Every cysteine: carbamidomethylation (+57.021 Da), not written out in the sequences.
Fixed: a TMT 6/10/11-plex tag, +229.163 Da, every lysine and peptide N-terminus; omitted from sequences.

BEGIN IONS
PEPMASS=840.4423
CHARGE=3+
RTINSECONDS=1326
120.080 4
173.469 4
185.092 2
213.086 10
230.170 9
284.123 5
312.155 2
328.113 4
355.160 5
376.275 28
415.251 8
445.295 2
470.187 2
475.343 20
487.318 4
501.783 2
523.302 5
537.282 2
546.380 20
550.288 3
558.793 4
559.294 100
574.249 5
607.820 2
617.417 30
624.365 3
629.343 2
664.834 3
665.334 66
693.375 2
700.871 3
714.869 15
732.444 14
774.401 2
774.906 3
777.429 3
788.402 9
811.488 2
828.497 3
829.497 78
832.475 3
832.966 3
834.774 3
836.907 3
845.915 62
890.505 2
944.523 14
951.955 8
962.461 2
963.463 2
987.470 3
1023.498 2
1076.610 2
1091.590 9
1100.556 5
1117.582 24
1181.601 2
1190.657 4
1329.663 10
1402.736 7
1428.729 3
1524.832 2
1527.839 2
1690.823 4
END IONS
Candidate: TRPGPYTDPDVFDPDAAVK
Confidence: confident, 99%
PTMs: only the fixed ones
Calculated monoisotopic mass: 2518.3109 Da
Share of listed intensity explained: 91%
Protein: NEDD8-activating enzyme E1 catalytic subunit (CTHT_0057060, G0SCF8)
Protein positions: 23-41
Observed mass: 2518.305 Da
Fragment annotation: 120.080: imm F, 185.092: DP-CO internal, 213.086: DP internal, 230.170: cleaved tag, 284.123: PDA internal, 312.155: PDV internal, 328.113: DPD internal, 355.160: PDAA internal, 376.275: y_1, 415.251: y_6++, 475.343: y_2, 487.318: b_2, 501.783: b_7++, 546.380: y_3, 550.288: b_8-H2O++, 559.294: b_8++, 574.249: PYTDP internal, 607.820: b_9++, 617.417: y_4, 624.365: b_4-NH3, 665.334: b_10++, 714.869: b_11++, 732.444: y_5, 788.402: b_12++, 811.488: y_6-H2O, 829.497: y_6, 834.774: p-NH3+++, 836.907: b_13-H2O++, 845.915: b_13++, 944.523: y_7, 951.955: b_15++, 987.470: b_16++, 1091.590: y_8, 1100.556: b_8-NH3, 1117.582: b_8, 1190.657: y_9, 1329.663: b_10, 1402.736: y_11, 1428.729: b_11, 1690.823: b_13

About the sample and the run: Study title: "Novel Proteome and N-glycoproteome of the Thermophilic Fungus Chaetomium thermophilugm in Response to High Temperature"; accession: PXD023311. organism=Thermochaetoides thermophila. Recorded for this sample: strain: CGMCC 3.17990; material: mycelium; medium: CCM medium; time: 3 days growth; temperature: 30, 50 and 55 °C mixed in one TMT set; fraction: 10. Proteins were digested with trypsin. MS instrument: Q Exactive Plus | fragmentation: HCD.